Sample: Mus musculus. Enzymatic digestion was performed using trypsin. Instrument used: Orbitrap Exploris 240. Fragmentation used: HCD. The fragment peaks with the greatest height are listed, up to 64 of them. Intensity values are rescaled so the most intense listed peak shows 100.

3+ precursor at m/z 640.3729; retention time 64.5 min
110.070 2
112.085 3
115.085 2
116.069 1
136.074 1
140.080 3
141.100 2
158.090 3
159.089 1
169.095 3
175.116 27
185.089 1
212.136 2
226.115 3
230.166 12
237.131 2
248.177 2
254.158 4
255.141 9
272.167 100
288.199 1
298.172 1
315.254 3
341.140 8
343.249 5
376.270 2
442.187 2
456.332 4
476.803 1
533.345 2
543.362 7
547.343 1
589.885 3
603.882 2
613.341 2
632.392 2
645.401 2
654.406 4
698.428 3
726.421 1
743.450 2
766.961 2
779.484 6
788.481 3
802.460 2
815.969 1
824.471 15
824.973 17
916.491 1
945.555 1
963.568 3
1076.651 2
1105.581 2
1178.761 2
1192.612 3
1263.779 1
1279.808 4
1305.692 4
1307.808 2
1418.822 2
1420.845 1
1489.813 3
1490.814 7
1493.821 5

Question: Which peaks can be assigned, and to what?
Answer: 175.116 (y1+ +R), 272.167 (y2+ +P), 343.249 (b1+ +(+229.16)-L), 456.332 (b2+ +L), 543.362 (b3+ +S), 547.343 (b8++), 603.882 (b9++ +L), 1307.808 (b10+ +T), 654.406 (b10++), 766.961 (b13++ +PAG), 824.471 (b14++ +D), 158.090 (y1-NH3+), 254.158 (y2-H2O+), 255.141 (y2-NH3+), 1105.581 (y11-H2O+), 779.484 (b5-NH3+), 963.568 (b7-NH3+), 1076.651 (b8-NH3+), 645.401 (b10-H2O++), 315.254 (a1+), 1279.808 (a10+), 141.100 (int PA-CO), 169.095 (int PA), 185.089 (int SP), 226.115 (int PAG), 298.172 (int LSP), 341.140 (int PAGD), 112.085 (Imm-R-NH3), 230.166 (cleaved tag), 824.973 (b14++ isotope)

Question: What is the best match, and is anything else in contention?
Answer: (+229.16)-LLSPRPSLLTPAGDPR
P(correct): 0.99